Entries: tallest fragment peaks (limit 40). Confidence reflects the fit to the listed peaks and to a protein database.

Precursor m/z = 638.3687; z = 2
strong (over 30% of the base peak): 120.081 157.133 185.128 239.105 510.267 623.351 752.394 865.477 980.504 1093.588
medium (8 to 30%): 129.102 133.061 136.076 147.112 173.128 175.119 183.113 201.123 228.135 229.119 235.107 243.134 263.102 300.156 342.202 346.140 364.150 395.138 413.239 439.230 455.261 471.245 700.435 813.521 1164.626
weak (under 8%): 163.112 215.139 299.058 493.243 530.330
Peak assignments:
- 147.112: y1
- 530.330: y5
- 700.435: y7
- 813.521: y8
- 263.102: b2
- 364.150: b3
- 129.102: y1-H2O
- 346.140: b3-H2O
- 235.107: a2
- 120.081: immonium F
Leading candidate: FDTVLGINVAVK (95%)
PTMs: none
Molecular formula: C59H98N14O17
Calculated monoisotopic mass: 1274.7234 Da
Explained intensity: 16%
Bonds covered: 6 of 11
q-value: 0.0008
From protein: Mitogen-activated protein kinase 9 (MAPK9, P45984)
Protein positions: 44-55
Organism: Homo sapiens
Measured neutral mass: 1274.723 Da
Order taken from the database: F1-D2, G6-I7, N8-V11

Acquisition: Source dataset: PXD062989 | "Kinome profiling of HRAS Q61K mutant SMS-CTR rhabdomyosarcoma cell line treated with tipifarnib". The sample under study is from Homo sapiens. The sample: strain: SMS-CTR; material: rhabdomyosarcoma cell line; genotype: HRAS Q61K mutant; extract: multiplexed kinase inhibitor bead enrichment. Proteins were subjected to digestion with trypsin. Instrument: Q Exactive HF, HCD.